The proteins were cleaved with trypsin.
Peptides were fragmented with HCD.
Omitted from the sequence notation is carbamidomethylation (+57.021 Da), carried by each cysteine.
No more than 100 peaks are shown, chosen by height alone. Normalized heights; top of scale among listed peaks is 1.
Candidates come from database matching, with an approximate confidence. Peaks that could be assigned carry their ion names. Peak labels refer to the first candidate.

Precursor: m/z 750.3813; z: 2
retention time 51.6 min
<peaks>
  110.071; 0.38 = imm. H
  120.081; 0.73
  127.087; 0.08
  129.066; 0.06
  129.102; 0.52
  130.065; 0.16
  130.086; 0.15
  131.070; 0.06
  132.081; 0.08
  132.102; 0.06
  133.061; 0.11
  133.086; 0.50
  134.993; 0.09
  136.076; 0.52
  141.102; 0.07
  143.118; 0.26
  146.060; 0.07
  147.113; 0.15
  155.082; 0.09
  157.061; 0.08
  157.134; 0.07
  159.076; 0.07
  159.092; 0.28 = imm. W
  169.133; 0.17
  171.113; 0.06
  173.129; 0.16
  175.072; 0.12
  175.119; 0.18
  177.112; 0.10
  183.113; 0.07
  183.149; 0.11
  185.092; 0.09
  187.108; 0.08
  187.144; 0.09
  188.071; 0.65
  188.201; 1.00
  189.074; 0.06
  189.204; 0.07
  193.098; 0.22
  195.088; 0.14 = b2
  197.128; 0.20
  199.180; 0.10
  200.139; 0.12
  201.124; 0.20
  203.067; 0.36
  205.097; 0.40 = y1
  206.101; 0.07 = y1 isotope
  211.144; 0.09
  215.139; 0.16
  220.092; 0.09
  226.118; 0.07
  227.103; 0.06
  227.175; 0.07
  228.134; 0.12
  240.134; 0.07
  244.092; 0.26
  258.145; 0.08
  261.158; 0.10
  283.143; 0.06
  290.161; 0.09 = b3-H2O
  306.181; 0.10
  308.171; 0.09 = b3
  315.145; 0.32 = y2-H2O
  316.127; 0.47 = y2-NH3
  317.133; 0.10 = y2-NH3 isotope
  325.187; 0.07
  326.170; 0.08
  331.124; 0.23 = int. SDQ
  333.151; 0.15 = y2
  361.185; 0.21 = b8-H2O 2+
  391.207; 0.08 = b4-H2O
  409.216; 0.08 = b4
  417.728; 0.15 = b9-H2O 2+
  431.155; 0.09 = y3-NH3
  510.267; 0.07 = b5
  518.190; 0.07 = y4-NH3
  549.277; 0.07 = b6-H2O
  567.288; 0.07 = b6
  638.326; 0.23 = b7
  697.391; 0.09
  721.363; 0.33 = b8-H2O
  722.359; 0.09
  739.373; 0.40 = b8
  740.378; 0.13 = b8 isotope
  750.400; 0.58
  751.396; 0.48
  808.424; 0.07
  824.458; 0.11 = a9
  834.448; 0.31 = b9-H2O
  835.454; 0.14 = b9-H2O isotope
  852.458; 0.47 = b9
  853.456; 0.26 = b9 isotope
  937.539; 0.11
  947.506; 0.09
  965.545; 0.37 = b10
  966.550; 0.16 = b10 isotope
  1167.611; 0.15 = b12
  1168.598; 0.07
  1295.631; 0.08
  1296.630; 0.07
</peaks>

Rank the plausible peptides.
HGLTTGATLISDQW, secure, 99%

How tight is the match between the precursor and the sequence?
The deviation from the calculated m/z of 750.3781 is +4.3 ppm.